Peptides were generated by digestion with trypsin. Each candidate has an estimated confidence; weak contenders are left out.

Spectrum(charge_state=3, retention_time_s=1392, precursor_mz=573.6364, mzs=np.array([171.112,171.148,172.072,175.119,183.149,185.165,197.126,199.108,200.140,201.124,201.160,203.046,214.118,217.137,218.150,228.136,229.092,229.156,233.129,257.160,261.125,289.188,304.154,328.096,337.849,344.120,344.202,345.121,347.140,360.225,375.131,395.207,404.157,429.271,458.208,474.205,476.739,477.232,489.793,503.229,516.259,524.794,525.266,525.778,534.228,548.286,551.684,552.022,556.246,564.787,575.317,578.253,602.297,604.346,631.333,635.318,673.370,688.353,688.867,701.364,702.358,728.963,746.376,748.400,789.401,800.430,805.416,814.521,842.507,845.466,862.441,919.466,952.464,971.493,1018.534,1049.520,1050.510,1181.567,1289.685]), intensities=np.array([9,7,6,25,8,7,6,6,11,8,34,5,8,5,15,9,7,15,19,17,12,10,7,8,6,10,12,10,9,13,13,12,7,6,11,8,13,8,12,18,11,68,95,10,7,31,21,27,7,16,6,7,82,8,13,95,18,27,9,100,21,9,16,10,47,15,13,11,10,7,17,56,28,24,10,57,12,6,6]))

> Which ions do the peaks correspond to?
m/z 218.150: y(2)
m/z 289.188: y(3)
m/z 360.225: y(4)
m/z 548.286: y(6)
m/z 635.318: y(7)
m/z 748.400: y(8)
m/z 805.416: y(9)
m/z 862.441: y(10)
m/z 919.466: y(11)
m/z 1018.534: y(12)
m/z 404.157: b(3)
m/z 503.229: b(4)
m/z 602.297: b(5)
m/z 701.364: b(6)
m/z 800.430: b(7)
m/z 971.493: b(10)
m/z 200.140: y(2)-H2O
m/z 201.124: y(2)-NH3
m/z 673.370: a(6)
m/z 172.072: internal GGG
m/z 214.118: internal VGG
m/z 228.136: internal GGI
m/z 347.140: internal SGMA
m/z 375.131: internal C[+57.0215]DV

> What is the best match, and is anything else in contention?
KC[+57.0215]DVVVVGGGISGMAAAK (99%)

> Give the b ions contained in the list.
b3, b4, b5, b6, b7 and b10.

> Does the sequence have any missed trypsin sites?
The count is 1, after K1.

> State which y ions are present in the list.
y2, y3, y4, y6, y7, y8, y9, y10, y11 and y12.